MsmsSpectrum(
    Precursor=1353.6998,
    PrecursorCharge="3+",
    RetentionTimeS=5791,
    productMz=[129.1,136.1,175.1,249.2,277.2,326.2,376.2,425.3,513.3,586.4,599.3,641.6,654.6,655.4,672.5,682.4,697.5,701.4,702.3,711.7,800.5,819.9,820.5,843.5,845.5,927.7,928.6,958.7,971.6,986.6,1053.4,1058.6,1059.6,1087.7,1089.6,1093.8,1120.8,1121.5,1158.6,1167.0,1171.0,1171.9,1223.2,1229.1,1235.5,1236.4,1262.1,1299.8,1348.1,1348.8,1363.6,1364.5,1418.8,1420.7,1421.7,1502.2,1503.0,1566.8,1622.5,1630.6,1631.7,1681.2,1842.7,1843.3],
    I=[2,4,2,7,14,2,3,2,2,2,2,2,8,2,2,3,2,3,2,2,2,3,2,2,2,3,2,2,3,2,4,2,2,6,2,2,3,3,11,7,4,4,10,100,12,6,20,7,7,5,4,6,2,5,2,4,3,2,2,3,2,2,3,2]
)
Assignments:
- y1, 175.1
- a2, 249.2
- b2, 277.2
- b3, 376.2
- y4, 513.3
- y12²⁺, 654.6
- y6, 697.5
- b6, 701.4
- b6 13C, 702.3
- b7, 800.5
- y15²⁺, 819.9
- y18²⁺, 971.6
- y19²⁺, 1053.4
- y21²⁺, 1167.0
- y32³⁺, 1229.1
- y22²⁺, 1235.5
- y33³⁺, 1262.1
- y24²⁺, 1363.6
- y28²⁺, 1630.6
- y32²⁺, 1842.7
Peptide call: YLVPDLVQEYIEKHNLYSSESEDRNAGVILAPLQR - 98%
PTMs: none; Elemental formula: C181H284N48O58; Mass error: +0.7 ppm; Cleavages seen: 14 of 34; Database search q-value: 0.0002; Source protein: Nicotinamide/nicotinic acid mononucleotide adenylyltransferase 1 (NMNAT1, Q9HAN9); Organism: Homo sapiens

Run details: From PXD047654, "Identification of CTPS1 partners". In terms of species, the sample is from Homo sapiens. The study asks which proteins associate with the CTP synthetase CTPS1. GFP-tagged CTPS1 or GFP alone was stably expressed in CTPS1-knockout HEK293T cells and pulled down with anti-GFP beads for interactor identification by LC-MS/MS, with four independent samples per bait. The sample: strain: HEK293T; material: cells; extract: GFP-Trap immunoprecipitate, on-bead tryptic digest. Digestion was done with trypsin. Note that the data were acquired on Orbitrap Fusion with HCD fragmentation. Fragment tolerance: 0.5 m/z.